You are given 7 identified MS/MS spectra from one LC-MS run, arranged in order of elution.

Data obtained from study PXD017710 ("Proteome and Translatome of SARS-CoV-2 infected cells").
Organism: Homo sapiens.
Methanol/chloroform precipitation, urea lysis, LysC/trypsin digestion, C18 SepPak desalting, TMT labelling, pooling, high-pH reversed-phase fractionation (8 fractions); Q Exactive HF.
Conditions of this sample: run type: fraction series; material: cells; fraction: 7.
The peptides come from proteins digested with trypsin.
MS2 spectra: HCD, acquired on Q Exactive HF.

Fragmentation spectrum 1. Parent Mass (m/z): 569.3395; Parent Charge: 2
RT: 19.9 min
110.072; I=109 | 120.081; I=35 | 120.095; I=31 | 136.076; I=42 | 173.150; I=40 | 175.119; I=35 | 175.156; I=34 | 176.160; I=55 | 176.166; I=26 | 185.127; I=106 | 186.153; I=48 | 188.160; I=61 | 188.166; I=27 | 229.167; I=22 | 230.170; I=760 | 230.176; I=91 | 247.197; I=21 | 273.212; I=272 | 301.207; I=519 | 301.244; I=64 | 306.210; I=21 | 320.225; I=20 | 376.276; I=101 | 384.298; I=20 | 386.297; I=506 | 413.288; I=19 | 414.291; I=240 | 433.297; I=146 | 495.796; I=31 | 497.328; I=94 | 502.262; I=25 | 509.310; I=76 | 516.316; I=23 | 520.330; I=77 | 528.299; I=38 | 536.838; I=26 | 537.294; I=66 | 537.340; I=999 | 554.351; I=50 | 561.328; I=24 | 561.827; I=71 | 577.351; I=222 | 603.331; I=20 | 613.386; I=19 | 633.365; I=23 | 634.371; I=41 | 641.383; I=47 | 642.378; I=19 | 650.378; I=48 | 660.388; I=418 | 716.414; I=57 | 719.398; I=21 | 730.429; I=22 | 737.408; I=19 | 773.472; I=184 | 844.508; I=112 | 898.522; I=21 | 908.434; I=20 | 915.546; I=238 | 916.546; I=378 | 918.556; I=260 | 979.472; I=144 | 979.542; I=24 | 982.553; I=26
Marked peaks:
y1 +K[TMT6plex]	376.28
y2 +G	433.30
y3 +S	520.33
y4 +G	577.35
b1 +[TMT6plex]-A	301.21
b2 +I	414.29
b3 +M[Oxidation]	561.33
y5-64	660.39
y6-64	773.47
b3-64	497.33
b4-64	554.35
b5-64	641.38
a1	273.21
a2	386.30
prec-64^2+	537.34
cleaved tag	230.17
Possible sequences:
* [TMT6plex]-AIM[Oxidation]GSGK[TMT6plex] - 99%
Mods: a TMT 6/10/11-plex tag on the N-terminus, oxidation on M3 and a TMT 6/10/11-plex tag on K7
Calculated monoisotopic mass: 1136.6629 Da
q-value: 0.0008
Residues whose order the peaks leave open: none

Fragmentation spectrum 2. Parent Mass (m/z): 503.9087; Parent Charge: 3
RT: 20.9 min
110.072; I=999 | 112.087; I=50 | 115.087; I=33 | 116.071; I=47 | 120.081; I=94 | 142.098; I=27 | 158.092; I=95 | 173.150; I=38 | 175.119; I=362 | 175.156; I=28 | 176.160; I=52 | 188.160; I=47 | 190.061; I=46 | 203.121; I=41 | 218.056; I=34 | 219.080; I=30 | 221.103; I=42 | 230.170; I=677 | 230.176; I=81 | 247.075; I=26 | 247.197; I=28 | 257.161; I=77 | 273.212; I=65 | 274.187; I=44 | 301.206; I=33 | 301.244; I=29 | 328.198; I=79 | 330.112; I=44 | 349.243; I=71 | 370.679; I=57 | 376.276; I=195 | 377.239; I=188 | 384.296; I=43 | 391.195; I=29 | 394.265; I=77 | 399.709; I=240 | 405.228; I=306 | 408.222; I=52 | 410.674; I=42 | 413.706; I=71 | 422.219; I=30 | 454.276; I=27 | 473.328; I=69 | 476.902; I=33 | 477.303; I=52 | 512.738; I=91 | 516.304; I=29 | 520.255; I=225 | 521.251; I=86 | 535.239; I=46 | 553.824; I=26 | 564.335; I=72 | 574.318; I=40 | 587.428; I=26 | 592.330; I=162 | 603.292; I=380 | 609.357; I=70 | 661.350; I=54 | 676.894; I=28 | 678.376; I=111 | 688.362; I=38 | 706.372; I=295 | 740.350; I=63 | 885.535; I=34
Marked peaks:
y1 +R	175.12
y2 +V	274.19
y3 +M	405.23
y4 +D	520.26
b1 +[TMT6plex]-F	377.24
b3 +QS	592.33
b4 +N	706.37
b5^2+ +H	422.22
y1-17	158.09
y2-17	257.16
y5-64	603.29
y6-64	740.35
b3-18	574.32
b4-18	688.36
b5-17^2+	413.71
a1	349.24
a2	477.30
a3	564.34
a4	678.38
internal DM-28	219.08
internal DM	247.08
imm(H)	110.07
imm(R-17)	112.09
imm(F)	120.08
cleaved tag	230.17
Possible sequences:
* [TMT6plex]-FQSNHM[Oxidation]DMVR - 99%
Mods: a TMT 6/10/11-plex tag on the N-terminus and oxidation on M6
Calculated monoisotopic mass: 1508.7067 Da
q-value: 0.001
Residues whose order the peaks leave open: Q2-S3

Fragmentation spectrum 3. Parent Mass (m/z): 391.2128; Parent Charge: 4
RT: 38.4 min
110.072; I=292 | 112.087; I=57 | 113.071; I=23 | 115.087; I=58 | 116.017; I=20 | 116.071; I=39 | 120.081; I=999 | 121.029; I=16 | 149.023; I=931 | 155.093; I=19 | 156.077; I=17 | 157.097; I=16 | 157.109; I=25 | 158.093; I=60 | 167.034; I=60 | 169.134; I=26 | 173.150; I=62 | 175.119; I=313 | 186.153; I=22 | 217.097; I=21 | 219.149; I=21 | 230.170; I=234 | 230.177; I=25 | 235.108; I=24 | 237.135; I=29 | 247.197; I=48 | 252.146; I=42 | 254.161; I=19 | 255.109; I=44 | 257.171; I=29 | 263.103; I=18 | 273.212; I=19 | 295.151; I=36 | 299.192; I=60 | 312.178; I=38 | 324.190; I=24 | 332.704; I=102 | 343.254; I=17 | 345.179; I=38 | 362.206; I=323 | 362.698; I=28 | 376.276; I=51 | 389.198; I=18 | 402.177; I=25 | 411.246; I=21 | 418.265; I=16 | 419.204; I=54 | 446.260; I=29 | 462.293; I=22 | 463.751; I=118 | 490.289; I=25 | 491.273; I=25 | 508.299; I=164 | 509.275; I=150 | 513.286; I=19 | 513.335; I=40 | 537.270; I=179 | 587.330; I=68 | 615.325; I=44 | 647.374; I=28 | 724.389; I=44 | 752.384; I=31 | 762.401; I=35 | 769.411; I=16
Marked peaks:
y1 +R	175.12
y2 +H	312.18
y3 +V	411.25
y4 +P	508.30
y5^2+ +R	332.70
y7^2+ +FD	463.75
y8^2+ +V	513.29
b2 +[TMT6plex]-C[Carbamidomethyl]F	537.27
y1-18	157.11
y1-17	158.09
y2-17	295.15
y4-18	490.29
y4-17	491.27
y5-17	647.37
y5-17^2+	324.19
y6-17	762.40
a1	362.21
a2	509.28
internal FD-28	235.11
internal VH	237.14
internal RP	254.16
internal FD	263.10
internal FDR	419.20
imm(H)	110.07
imm(R-17)	112.09
imm(F)	120.08
cleaved tag	230.17
Possible sequences:
* [TMT6plex]-C[Carbamidomethyl]FVFDRPVHR - 99%
Mods: a TMT 6/10/11-plex tag on the N-terminus and carbamidomethylation on C1
Calculated monoisotopic mass: 1560.8186 Da
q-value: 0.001
Residues whose order the peaks leave open: C1-F2, F4-D5

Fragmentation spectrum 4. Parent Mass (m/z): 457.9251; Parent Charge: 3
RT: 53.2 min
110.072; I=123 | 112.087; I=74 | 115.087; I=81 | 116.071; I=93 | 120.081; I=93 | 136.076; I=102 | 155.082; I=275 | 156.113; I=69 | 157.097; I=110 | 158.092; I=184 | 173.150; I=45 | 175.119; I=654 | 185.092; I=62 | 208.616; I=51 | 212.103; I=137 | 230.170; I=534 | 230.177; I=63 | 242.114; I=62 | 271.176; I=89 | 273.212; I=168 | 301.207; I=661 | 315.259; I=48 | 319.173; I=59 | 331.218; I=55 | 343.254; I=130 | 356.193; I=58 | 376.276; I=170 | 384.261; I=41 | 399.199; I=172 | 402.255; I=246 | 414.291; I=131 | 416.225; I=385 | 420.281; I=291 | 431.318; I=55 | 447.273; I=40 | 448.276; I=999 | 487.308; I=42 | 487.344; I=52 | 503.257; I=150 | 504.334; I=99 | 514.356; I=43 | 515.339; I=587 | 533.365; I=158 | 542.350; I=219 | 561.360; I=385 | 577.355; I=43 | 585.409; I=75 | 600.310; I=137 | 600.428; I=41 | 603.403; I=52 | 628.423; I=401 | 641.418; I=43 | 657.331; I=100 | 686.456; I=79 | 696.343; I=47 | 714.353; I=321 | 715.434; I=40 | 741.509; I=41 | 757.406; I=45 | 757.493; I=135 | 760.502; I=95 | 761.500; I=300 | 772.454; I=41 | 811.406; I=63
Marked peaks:
y1 +R	175.12
y3 +GS	319.17
y4 +P	416.23
y4^2+	208.62
y5 +S	503.26
y6 +P	600.31
y7 +G	657.33
y8 +G	714.35
y9 +P	811.41
b1 +[TMT6plex]-A	301.21
b2 +F	448.28
b3 +I	561.36
b5 +PG	715.43
b6 +G	772.45
y1-17	158.09
y4-17	399.20
y8-18	696.34
a1	273.21
a2	420.28
a3	533.37
internal PG	155.08
internal PS-28	157.10
internal PS	185.09
internal PGG	212.10
internal GPS	242.11
imm(R-17)	112.09
imm(F)	120.08
cleaved tag	230.17
Possible sequences:
* [TMT6plex]-AFIPGGPSPGSR - 99%
Mods: a TMT 6/10/11-plex tag on the N-terminus
Calculated monoisotopic mass: 1370.7509 Da
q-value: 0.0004
Residues whose order the peaks leave open: G10-S11

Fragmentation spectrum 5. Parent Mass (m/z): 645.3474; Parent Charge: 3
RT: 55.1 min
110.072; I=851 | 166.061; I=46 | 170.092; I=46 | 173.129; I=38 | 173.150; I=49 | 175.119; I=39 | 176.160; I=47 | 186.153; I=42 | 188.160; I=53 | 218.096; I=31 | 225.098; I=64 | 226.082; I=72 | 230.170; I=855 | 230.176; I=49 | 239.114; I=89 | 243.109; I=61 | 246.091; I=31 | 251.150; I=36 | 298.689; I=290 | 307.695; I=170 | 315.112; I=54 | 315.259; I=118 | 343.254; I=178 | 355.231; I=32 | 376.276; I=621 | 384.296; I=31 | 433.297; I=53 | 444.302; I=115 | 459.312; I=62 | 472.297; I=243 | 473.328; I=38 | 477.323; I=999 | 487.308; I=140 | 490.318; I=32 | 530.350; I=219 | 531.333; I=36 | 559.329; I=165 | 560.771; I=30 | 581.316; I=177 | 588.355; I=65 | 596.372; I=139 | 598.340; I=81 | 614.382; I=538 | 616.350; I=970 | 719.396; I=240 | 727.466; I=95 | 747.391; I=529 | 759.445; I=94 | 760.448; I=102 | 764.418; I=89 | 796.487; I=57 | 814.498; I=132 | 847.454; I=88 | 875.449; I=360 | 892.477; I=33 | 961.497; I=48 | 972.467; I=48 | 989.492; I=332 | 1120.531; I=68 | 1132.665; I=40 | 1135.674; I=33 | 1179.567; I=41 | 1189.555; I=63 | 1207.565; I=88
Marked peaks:
y1 +K[TMT6plex]	376.28
y2 +T	477.32
y3 +H	614.38
y3^2+	307.70
y4 +I	727.47
y5 +S	814.50
b1 +[TMT6plex]-L	343.25
b2 +E	472.30
b3 +S	559.33
b4 +G	616.35
b5 +M	747.39
b6 +Q	875.45
b7 +N	989.49
b8 +M	1120.53
b9 +S	1207.57
y2-18	459.31
y3-18	596.37
y3-18^2+	298.69
y4-18^2+	355.23
y5-18	796.49
b4-18	598.34
b7-17	972.47
b9-18	1189.56
a1	315.26
a2	444.30
a3	531.33
a4	588.36
a5	719.40
a6	847.45
a7	961.50
a9	1179.57
internal NM-28	218.10
internal HT	239.11
internal QN	243.11
internal NM	246.09
internal IH	251.15
imm(H)	110.07
cleaved tag	230.17
Possible sequences:
* [TMT6plex]-LESGMQNMSIHTK[TMT6plex] - 99%
Mods: a TMT 6/10/11-plex tag on the N-terminus and a TMT 6/10/11-plex tag on K13
Calculated monoisotopic mass: 1933.0167 Da
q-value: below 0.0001
Residues whose order the peaks leave open: none

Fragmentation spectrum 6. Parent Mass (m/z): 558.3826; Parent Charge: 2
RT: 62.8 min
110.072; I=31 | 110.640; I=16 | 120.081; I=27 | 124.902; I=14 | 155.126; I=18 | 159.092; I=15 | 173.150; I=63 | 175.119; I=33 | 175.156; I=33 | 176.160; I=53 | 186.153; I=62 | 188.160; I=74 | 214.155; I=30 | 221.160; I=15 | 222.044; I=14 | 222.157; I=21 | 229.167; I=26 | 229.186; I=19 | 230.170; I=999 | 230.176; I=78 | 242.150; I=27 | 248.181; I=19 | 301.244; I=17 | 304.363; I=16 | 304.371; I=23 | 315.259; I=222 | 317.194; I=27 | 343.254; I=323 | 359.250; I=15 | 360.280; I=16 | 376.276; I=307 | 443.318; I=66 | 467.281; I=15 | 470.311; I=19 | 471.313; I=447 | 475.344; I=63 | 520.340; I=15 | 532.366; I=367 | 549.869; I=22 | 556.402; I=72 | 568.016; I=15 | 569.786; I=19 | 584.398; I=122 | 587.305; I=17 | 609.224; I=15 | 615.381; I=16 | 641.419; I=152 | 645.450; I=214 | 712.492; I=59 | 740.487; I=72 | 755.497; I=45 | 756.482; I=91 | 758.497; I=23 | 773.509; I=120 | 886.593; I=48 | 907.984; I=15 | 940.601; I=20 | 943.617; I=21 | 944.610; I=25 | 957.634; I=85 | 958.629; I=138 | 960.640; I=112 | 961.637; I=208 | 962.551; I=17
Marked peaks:
y1 +K[TMT6plex]	376.28
y2 +V	475.34
y3 +G	532.37
y4 +L	645.45
y6 +GA	773.51
b1 +[TMT6plex]-I	343.25
b3 +GA	471.31
b4 +L	584.40
b5 +G	641.42
b6 +V	740.49
y1-17	359.25
y6-17	756.48
a1	315.26
a3	443.32
a4	556.40
a6	712.49
prec-17^2+	549.87
internal GAL	242.15
cleaved tag	230.17
Possible sequences:
* [TMT6plex]-IGALGVK[TMT6plex] - 98%
Mods: a TMT 6/10/11-plex tag on the N-terminus and a TMT 6/10/11-plex tag on K7
Calculated monoisotopic mass: 1114.7480 Da
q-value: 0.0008
Residues whose order the peaks leave open: G2-A3

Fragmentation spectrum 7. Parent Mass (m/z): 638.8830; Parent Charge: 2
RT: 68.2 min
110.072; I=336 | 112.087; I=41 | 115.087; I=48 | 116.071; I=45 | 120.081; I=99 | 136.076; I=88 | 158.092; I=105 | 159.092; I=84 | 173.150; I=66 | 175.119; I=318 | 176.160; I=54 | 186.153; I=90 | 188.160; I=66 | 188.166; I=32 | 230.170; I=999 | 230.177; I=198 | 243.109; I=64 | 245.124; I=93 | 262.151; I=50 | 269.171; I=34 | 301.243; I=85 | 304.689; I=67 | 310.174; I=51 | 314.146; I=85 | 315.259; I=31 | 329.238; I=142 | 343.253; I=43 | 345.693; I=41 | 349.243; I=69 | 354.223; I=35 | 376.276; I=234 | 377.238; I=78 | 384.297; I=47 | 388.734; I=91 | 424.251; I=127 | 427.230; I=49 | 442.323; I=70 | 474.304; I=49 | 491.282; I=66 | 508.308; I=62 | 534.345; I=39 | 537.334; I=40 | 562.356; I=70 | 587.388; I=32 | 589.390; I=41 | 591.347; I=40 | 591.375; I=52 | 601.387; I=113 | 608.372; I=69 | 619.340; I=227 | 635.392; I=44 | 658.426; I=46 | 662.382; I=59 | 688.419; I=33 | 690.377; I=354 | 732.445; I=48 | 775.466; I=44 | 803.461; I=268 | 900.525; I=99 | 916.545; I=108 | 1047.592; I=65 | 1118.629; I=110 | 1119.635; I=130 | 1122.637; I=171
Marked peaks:
y1 +R	175.12
y2 +S	262.15
y4 +LV	474.30
y5 +I	587.39
y6 +A	658.43
y8 +NQ	900.53
b1 +[TMT6plex]-F	377.24
b2 +N	491.28
b3 +Q	619.34
b4 +A	690.38
b5 +I	803.46
b6 +L	916.55
y1-17	158.09
y2-17	245.12
a1	349.24
a3	591.35
a4	662.38
a5	775.47
internal NQA	314.15
internal NQAI	427.23
imm(R-17)	112.09
imm(F)	120.08
cleaved tag	230.17
Possible sequences:
* [TMT6plex]-FNQAILVSR - 99%
Mods: a TMT 6/10/11-plex tag on the N-terminus
Calculated monoisotopic mass: 1275.7502 Da
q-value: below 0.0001
Residues whose order the peaks leave open: none